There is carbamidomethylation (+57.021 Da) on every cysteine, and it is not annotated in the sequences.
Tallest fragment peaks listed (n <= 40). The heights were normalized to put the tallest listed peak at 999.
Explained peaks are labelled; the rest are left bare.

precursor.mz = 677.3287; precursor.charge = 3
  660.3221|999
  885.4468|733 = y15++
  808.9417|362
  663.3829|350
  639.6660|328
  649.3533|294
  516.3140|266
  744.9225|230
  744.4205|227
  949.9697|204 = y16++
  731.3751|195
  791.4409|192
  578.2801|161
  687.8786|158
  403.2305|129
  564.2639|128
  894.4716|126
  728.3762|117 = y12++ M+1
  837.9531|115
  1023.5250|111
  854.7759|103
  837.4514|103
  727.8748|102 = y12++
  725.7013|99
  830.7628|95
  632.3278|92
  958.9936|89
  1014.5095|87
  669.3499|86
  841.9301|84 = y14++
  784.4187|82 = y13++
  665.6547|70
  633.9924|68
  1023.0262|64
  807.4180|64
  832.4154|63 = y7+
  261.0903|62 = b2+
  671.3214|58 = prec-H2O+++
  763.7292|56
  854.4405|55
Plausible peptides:
  MESDLMQHIIDLDEGKR: 90%
Mods: none | Theoretical neutral mass: 2028.9609 Da | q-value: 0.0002 | From protein: Phosphoribosylamine--glycine ligase (purD, P65895) | Protein's organism: Staphylococcus aureus | Neutral mass: 2028.964 Da

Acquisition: The sample under study is from Staphylococcus aureus. Experimental condition: strain: USA300 JE2; material: cells; medium: tryptic soy agar with 100 mM MgCl2; time: 24 h growth; extract: streptavidin enrichment of probe-labelled proteins. Protein digestion was performed with trypsin. The instrument in this experiment was LTQ Orbitrap; ions were fragmented by CID.